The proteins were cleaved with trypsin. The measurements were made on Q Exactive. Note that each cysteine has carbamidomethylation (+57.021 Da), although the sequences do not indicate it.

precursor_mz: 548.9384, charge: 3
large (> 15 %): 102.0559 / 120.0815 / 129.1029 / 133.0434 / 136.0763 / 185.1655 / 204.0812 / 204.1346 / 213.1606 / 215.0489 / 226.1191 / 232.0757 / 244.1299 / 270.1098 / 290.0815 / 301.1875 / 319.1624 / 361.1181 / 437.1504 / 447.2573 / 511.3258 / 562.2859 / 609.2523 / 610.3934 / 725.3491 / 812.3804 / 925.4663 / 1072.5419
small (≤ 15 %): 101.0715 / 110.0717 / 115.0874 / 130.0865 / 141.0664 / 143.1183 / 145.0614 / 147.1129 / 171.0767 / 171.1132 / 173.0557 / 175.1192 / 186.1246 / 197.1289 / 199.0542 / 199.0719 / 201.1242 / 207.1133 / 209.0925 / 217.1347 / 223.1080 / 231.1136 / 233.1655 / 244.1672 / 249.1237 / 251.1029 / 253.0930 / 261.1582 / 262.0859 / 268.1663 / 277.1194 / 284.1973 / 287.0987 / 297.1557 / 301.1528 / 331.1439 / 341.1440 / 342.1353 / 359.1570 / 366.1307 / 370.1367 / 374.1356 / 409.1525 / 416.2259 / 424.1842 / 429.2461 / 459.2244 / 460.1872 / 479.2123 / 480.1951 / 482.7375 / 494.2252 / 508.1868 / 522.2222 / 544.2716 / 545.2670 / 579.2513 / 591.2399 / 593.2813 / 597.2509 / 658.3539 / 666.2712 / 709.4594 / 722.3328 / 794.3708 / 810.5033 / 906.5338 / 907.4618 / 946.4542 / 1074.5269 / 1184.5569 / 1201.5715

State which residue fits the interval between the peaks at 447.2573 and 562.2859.
gap=115.0286; residue=aspartate (D); residue mass=115.0269

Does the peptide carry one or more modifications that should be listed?
None to report.

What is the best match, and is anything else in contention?
1) IVACEFISYDKDGK, firm

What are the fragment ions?
Imm-E (102.0559) | Imm-F (120.0815) | y1-H2O (129.1029) | y1-NH3 (130.0865) | Imm-C(cam) (133.0434) | Imm-Y (136.0763) | y1 (147.1129) | a2 (185.1655) | y2-H2O (186.1246) | y2 (204.1346) | b2 (213.1606) | b3 (284.1973) | y3-H2O (301.1528) | y3 (319.1624) | VAC internal (331.1439) | DKD internal (359.1570) | ACE internal (361.1181) | SYD internal (366.1307) | y4-H2O (429.2461) | CEF internal (437.1504) | y4 (447.2573) | VACE internal (460.1872) | ISYD internal (479.2123) | SYDK internal (494.2252) | ACEF internal (508.1868) | YDKD internal (522.2222) | y5-H2O (544.2716) | y5 (562.2859) | y6 (725.3491) | y7-H2O (794.3708) | y7 (812.3804) | y8-H2O (907.4618) | y8 (925.4663) | y9 (1072.5419) | y10-NH3 (1184.5569) | y10 (1201.5715)

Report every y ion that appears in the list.
y1, y2, y3, y4, y5, y6, y7, y8, y9 and y10.

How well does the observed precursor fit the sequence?
We calculate m/z 548.9361, so the error is +4.2 ppm.

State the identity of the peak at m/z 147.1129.
The peak at m/z 147.1129 is assigned to y1, which represents the last residue (K), charge 1+.